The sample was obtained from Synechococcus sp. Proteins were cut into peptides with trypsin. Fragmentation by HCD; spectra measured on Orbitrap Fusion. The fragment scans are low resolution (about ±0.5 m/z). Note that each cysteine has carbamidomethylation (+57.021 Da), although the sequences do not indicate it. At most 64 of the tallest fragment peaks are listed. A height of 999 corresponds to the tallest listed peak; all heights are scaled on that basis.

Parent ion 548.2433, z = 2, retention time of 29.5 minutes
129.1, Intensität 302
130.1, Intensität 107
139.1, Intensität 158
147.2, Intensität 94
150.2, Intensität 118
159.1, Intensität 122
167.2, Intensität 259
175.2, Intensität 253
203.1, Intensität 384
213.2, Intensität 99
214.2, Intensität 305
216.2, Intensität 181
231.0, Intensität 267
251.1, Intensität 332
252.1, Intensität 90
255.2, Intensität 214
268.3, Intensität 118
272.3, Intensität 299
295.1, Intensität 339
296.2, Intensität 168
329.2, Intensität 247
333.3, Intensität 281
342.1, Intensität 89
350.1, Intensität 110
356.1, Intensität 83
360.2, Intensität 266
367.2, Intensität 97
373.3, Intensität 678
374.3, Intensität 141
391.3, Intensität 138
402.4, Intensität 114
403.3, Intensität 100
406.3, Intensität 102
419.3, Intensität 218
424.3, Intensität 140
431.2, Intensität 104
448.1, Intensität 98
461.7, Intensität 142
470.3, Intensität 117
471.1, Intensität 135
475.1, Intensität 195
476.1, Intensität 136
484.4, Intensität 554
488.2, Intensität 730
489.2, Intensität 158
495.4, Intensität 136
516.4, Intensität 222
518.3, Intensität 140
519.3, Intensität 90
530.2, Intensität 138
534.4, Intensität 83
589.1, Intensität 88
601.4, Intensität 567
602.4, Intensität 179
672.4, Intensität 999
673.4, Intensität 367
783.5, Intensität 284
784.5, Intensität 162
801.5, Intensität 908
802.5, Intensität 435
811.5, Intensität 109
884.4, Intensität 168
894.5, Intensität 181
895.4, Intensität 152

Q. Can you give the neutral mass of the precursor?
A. 1094.472 Da; that is (m/z − 1.00728) times 2.

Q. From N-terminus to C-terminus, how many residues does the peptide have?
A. 9 amino acid residues.

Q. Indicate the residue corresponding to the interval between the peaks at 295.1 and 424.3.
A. Here the gap is 129.2, a match for glutamate (E) with its residue mass of 129.0.

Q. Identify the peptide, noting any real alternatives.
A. M(ox)M(ox)EAIDTPR (almost certain, 99%)

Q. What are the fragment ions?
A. 175.2 = y1 | 255.2 = y2-NH3 | 272.3 = y2 | 295.1 = b2 | 373.3 = y3 | 374.3 = y3 iso1 | 424.3 = b3 | 470.3 = y4-H2O | 488.2 = y4 | 489.2 = y4 iso1 | 495.4 = b4 | 601.4 = y5 | 602.4 = y5 iso1 | 672.4 = y6 | 673.4 = y6 iso1 | 801.5 = y7 | 802.5 = y7 iso1